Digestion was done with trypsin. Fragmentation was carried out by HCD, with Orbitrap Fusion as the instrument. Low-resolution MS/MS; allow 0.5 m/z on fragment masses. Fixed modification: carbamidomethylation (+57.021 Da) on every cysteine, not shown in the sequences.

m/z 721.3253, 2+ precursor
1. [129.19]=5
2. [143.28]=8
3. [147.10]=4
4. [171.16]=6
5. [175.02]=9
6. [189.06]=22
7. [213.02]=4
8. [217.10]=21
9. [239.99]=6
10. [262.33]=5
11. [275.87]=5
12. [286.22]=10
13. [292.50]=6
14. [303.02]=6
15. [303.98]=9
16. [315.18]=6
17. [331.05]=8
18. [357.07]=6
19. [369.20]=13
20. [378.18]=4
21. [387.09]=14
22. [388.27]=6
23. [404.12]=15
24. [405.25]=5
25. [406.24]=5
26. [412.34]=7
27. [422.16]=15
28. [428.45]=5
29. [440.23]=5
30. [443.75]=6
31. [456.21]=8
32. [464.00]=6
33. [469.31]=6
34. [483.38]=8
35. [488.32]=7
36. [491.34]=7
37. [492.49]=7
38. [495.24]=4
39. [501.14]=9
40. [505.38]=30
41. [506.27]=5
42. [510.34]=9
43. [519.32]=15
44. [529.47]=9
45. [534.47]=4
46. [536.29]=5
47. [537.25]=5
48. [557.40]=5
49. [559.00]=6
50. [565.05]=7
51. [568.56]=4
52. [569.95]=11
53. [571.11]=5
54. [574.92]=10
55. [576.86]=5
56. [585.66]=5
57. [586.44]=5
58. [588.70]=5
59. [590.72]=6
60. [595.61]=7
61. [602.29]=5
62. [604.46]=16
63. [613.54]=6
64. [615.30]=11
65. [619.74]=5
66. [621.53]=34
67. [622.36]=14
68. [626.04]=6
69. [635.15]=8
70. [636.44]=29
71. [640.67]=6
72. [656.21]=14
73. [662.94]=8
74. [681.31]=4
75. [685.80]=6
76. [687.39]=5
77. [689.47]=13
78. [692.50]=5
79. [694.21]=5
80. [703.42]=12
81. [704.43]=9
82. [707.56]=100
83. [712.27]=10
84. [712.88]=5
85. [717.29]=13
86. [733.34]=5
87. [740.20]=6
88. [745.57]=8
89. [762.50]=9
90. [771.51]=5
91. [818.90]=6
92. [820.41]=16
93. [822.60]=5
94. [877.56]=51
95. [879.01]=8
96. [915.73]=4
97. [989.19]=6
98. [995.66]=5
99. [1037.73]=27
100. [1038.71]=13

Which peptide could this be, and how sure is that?
- SESTCGLAMTTGAR (prob. 0.99)

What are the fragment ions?
mz,ion
175.02,y1
404.12,y4
505.38,y5
636.44,y6
707.56,y7
820.41,y8
877.56,y9
1037.73,y10
519.32,y10²⁺
569.95,y11²⁺
217.10,b2
303.98,b3
488.32,y5-NH3
689.47,y7-H2O
717.29,b7-H2O
189.06,a2
537.25,a5
286.22,b3-H2O or y3-NH3
604.46,b6-H2O or y12-H2O²⁺
712.27,p-H2O²⁺
506.27,y5 isotope
1038.71,y10 isotope

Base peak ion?
m/z 707.56 is due to y7, that is, the last 7 residues (AMTTGAR), charge 1+.

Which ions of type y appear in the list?
y1, y4, y5, y6, y7, y8, y9, y10 and y11.